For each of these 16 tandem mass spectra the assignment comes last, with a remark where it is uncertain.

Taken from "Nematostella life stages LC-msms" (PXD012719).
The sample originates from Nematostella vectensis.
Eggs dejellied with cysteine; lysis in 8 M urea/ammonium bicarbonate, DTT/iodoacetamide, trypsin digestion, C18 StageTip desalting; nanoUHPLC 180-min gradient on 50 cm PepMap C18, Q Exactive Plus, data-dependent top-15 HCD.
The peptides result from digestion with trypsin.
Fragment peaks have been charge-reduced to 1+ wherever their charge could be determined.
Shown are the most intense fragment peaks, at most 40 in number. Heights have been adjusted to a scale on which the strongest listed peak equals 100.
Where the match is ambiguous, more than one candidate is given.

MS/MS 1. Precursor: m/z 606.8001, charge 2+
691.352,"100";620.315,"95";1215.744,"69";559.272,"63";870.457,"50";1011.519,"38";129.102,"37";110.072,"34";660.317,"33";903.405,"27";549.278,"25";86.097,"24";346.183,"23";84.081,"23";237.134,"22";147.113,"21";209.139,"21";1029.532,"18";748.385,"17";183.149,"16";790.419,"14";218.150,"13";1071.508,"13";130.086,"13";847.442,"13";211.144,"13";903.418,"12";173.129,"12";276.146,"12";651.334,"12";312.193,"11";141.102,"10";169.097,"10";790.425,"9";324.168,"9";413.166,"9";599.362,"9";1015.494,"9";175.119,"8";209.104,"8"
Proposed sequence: unknown
Observed mass: 1211.586 Da

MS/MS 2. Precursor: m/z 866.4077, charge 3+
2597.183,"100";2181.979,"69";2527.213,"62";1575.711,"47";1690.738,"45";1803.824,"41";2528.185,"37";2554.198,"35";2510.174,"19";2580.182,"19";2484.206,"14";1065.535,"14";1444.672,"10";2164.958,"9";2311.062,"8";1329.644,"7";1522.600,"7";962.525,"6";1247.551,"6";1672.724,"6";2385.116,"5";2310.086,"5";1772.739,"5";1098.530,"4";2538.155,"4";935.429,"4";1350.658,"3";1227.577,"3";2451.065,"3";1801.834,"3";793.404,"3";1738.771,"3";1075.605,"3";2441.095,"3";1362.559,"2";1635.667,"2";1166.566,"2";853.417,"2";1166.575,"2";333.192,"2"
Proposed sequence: unknown
Observed mass: 2596.201 Da

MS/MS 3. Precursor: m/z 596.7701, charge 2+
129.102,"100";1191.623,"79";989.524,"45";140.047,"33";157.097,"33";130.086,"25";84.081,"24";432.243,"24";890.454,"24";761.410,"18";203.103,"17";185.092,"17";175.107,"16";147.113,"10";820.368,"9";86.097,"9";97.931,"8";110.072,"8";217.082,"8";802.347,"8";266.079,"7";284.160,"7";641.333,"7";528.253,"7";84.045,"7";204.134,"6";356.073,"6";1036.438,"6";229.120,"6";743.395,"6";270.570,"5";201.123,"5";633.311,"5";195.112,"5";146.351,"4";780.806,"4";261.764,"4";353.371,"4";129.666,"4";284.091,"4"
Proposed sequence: GVDTGTDDPTSK, fair
Observed mass: 1191.526 Da
Annotated peaks: 129.10 a2; 157.10 b2; 130.09 y1-NH3; 84.08 immonium K-NH3; 432.24 y4; 147.11 y1; 820.37 y8; 1036.44 y10

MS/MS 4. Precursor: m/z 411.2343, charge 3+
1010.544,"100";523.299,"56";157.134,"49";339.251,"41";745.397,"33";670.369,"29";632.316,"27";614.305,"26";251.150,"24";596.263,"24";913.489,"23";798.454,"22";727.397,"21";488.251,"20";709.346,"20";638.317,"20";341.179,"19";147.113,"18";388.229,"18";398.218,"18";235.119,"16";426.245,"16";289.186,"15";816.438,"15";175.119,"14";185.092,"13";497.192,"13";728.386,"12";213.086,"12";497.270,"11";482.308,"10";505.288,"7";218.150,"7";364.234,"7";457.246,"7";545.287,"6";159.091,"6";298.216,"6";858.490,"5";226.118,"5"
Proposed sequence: unassigned
Observed mass: 1230.681 Da

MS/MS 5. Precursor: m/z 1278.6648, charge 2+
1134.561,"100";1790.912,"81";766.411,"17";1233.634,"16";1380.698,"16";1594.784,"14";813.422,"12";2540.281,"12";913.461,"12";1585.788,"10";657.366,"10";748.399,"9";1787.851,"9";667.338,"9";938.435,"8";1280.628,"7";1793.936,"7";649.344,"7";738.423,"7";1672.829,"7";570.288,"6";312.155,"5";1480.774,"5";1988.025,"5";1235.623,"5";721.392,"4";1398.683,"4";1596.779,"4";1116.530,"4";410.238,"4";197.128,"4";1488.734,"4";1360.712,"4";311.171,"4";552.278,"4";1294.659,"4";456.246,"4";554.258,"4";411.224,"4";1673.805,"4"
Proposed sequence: unidentified
Observed mass: 2555.315 Da

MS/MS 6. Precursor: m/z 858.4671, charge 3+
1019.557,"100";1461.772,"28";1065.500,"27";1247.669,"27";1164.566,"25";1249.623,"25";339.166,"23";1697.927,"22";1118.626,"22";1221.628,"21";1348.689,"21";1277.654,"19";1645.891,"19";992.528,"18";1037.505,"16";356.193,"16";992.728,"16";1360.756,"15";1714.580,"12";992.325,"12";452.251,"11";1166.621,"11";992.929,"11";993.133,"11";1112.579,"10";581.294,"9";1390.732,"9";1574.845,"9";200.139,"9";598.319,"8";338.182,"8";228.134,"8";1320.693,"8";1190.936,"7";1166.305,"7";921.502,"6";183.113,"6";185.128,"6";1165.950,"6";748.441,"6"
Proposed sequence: unidentified
Observed mass: 2572.379 Da

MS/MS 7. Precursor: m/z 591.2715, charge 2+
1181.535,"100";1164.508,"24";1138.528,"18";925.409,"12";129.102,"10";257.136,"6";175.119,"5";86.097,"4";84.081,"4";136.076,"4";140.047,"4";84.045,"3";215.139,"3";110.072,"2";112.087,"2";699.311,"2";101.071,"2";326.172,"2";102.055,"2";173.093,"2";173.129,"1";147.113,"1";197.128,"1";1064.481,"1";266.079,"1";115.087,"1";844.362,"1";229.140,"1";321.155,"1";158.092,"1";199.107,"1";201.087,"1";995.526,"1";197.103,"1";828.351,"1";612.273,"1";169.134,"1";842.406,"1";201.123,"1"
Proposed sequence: not identified
Observed mass: 1180.528 Da

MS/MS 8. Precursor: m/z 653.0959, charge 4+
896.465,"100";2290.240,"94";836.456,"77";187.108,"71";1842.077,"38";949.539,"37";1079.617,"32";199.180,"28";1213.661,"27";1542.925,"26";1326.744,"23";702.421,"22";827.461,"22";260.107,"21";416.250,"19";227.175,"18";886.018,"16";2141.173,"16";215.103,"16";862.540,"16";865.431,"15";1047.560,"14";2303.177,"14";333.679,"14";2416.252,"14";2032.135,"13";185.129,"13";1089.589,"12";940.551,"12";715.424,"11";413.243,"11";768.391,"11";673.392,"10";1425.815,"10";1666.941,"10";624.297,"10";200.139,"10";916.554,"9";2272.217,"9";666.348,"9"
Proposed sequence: unassigned
Observed mass: 2608.354 Da

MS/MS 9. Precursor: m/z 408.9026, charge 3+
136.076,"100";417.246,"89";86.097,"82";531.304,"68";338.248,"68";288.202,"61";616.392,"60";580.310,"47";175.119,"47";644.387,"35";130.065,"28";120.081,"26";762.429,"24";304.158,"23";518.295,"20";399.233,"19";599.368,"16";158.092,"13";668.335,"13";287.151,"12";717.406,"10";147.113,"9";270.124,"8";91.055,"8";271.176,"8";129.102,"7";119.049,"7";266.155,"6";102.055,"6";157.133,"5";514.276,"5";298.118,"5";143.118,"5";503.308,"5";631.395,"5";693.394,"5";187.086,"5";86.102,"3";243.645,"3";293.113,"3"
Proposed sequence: no reliable match
Observed mass: 1223.686 Da

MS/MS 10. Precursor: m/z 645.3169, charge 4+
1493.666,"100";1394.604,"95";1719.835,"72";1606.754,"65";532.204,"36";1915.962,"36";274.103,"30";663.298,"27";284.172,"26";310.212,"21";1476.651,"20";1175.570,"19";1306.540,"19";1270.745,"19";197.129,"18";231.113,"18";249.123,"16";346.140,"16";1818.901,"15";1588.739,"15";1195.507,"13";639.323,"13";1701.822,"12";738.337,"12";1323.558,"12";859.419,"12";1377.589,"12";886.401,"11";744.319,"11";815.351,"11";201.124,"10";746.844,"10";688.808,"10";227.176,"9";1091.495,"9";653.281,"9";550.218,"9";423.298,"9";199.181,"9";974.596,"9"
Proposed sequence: EFSADIPVLIVAQNGHAAWC(+57.02)NHK as its M+1 isotope, good
PTMs: carbamidomethylation on C20 | Matched intensity: 34% | Observed mass: 2577.238 Da (M+1 peak)
Annotated peaks: 532.20 b5-H2O; 274.10 int SAD; 663.30 b6; 284.17 y2; 310.21 int IPV; 249.12 a2; 346.14 b3-H2O; 1588.74 y14-NH3; 1701.82 y15-NH3; 738.34 y13-NH3(2+); 859.42 b8; 886.40 y7; 744.32 y5; 815.35 y6; 746.84 y13(2+); 688.81 y12-NH3(2+); 653.28 y11-NH3(2+); 550.22 b5; 423.30 int IPVL

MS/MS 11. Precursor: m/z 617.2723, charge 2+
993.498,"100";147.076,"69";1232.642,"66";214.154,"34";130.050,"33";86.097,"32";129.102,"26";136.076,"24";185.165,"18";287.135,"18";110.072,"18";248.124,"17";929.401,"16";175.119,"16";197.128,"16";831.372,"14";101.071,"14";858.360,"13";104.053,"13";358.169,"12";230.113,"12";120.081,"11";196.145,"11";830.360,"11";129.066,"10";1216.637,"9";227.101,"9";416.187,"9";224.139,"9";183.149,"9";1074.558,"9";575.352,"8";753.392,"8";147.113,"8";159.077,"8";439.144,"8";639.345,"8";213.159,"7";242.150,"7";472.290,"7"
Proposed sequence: no confident match
Observed mass: 1232.530 Da

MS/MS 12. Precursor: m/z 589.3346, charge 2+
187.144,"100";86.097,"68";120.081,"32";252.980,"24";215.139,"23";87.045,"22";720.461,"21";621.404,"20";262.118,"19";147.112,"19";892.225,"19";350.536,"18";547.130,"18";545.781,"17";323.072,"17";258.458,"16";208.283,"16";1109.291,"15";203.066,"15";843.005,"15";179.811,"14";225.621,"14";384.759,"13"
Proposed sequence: unidentified
Observed mass: 1176.655 Da

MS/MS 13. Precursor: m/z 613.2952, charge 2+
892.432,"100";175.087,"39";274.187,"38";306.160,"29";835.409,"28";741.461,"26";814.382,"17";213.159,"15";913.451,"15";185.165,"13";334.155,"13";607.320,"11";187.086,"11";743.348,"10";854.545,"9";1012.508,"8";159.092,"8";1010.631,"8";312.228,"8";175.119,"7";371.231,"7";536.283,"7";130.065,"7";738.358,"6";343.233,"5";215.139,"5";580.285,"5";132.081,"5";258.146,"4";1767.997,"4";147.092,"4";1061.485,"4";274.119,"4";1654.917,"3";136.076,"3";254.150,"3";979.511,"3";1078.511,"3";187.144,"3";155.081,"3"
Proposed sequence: unidentified
Observed mass: 1224.576 Da

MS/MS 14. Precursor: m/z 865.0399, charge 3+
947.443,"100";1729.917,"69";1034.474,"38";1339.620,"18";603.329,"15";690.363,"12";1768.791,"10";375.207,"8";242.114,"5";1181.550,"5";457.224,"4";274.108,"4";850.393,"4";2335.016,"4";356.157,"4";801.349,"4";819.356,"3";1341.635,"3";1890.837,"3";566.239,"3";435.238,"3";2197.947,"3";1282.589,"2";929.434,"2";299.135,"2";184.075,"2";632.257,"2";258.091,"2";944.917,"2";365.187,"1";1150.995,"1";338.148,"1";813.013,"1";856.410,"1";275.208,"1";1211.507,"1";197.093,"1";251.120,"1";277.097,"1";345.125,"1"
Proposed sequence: no confident match
Observed mass: 2592.098 Da

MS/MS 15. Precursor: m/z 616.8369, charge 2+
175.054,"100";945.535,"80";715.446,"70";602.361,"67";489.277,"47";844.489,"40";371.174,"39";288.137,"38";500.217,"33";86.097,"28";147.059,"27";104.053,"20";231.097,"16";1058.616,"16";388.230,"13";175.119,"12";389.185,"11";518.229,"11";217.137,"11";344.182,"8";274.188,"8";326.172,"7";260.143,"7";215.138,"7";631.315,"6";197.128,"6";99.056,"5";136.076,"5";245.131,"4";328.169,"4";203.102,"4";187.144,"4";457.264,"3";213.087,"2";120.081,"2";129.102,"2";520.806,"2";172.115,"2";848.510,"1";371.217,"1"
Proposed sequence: unidentified
Observed mass: 1231.659 Da

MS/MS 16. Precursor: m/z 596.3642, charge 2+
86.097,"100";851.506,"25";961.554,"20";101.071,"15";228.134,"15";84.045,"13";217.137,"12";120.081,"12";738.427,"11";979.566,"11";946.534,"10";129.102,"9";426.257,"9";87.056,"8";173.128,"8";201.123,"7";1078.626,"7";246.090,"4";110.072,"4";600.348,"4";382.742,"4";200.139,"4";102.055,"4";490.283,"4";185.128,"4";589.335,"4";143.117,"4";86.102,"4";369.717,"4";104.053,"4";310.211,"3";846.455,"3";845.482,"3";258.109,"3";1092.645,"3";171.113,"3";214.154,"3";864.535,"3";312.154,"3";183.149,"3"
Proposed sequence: unidentified
Observed mass: 1190.714 Da